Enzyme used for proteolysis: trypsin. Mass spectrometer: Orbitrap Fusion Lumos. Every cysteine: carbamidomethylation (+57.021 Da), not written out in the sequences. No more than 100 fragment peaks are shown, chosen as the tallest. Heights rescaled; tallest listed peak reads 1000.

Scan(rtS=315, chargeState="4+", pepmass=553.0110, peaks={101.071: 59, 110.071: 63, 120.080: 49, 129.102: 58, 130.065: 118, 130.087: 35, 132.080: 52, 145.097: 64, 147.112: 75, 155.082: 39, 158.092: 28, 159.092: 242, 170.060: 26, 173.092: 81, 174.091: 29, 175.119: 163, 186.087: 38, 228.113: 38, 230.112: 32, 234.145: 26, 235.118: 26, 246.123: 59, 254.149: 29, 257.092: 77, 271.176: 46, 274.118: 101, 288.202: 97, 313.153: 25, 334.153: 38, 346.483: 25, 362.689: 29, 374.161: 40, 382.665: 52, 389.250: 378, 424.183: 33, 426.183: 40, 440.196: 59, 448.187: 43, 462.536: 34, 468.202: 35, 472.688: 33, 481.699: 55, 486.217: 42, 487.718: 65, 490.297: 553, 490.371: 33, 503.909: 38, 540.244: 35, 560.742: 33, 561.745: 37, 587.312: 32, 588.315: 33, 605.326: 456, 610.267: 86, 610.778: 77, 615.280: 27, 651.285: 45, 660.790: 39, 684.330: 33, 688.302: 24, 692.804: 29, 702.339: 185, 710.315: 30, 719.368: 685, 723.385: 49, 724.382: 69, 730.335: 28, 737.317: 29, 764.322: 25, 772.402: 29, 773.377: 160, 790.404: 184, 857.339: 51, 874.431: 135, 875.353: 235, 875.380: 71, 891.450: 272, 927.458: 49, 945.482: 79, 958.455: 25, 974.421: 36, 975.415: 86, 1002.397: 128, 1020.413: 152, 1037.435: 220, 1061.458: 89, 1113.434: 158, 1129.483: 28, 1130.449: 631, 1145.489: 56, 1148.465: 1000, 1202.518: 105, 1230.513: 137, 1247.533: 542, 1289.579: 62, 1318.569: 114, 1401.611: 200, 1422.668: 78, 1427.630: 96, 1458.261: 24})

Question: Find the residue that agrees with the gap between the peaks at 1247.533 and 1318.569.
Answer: A gap of 71.036 fits alanine (A), residue mass 71.037.

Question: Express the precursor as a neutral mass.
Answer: First m/z − 1.00728, then × 4: 2208.015 Da.

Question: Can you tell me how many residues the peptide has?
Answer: 19 residues long.

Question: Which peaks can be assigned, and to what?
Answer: 175.119: y1 +R; 288.202: y2 +L; 389.250: y3 +T; 490.297: y4 +T; 605.326: y5 +D; 719.368: y6 +N; 790.404: y7 +A; 891.450: y8 +T; 274.118: b2 +WS; 1020.413: b8; 1148.465: b9 +Q; 1247.533: b10 +V; 1318.569: b11 +A; 440.196: b11 3+; 710.315: b12 2+ +T; 158.092: y1-NH3; 271.176: y2-NH3; 587.312: y5-H2O; 702.339: y6-NH3; 772.402: y7-H2O; 773.377: y7-NH3; 874.431: y8-NH3; 1002.397: b8-H2O; 1130.449: b9-H2O; 1230.513: b10-NH3; 651.285: b11-NH3 2+; 1401.611: b12-H2O; 737.317: b13-NH3 2+; 246.123: a2; 145.097: int AT-CO; 155.082: int AT-H2O; 173.092: int AT; 186.087: int AN; 230.112: int TQ; 235.118: int PH; 486.217: int PHHN; 101.071: imm(Q); 110.071: imm(H); 159.092: imm(W)

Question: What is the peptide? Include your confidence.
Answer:
1) WSPHHNCTQVATANDTTLR [99%]